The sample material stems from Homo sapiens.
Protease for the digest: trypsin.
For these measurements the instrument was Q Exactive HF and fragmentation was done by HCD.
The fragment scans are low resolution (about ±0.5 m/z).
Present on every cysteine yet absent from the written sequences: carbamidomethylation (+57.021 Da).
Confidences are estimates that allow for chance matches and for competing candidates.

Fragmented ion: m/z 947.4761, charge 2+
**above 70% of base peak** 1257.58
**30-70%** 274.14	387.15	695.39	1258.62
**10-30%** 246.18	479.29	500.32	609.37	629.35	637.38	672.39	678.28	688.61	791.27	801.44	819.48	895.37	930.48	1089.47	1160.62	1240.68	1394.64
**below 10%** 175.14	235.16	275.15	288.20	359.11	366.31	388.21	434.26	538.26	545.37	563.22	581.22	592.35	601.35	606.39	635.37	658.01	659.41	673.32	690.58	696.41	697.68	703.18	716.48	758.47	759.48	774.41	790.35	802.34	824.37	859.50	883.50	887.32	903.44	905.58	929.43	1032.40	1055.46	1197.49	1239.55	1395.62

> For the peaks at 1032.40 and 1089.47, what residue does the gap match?
With a residue mass of 57.02, glycine (G) matches the gap of 57.07.

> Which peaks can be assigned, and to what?
175.14 y1, 246.18 a2, 274.14 b2, 359.11 a3, 387.15 b3, 388.21 b3 isotope, 500.32 b4, 545.37 y11^2+, 609.37 a5, 629.35 y13^2+, 637.38 b5, 678.28 y7-17, 695.39 y7, 696.41 y7 isotope, 716.48 b6-18, 824.37 y8, 895.37 y9, 1032.40 y10, 1089.47 y11, 1160.62 y12, 1239.55 y13-18, 1257.58 y13, 1258.62 y13 isotope, 1394.64 y14, 1395.62 y14 isotope

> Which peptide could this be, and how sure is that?
CLLLHPAGHAEPAAGSHR (prob. 0.99)

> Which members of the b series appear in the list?
b2, b3, b4 and b5.

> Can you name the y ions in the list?
y1, y7, y8, y9, y10, y11, y12, y13 and y14.